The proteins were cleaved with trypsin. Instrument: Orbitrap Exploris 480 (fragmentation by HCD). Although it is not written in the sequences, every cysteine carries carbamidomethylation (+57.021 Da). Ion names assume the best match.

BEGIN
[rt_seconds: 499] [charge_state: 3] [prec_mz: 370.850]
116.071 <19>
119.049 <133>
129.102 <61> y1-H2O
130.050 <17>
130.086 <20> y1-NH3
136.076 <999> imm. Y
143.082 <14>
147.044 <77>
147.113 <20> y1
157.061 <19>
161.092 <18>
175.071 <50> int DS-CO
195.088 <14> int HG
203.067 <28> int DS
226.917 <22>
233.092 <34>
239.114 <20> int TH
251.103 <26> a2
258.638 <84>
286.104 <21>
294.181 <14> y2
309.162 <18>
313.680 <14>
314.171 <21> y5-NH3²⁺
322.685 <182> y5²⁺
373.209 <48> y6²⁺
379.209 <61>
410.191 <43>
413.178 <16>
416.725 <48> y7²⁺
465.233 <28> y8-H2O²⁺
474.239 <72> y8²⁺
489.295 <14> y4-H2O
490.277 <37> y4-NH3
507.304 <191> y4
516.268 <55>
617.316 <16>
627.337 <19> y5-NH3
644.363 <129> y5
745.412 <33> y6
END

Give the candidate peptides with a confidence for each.
YDSTHGRFK
Match confidence: 0.99

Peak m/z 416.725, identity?
Ion: y7²⁺. m/z: 416.725. Corresponds to the last 7 residues (STHGRFK), charge 2+.

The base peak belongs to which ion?
The ion observed at m/z 136.076 is imm. Y. It represents the immonium ion of tyrosine.

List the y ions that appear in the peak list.
y1, y2, y4, y5, y6, y7 and y8.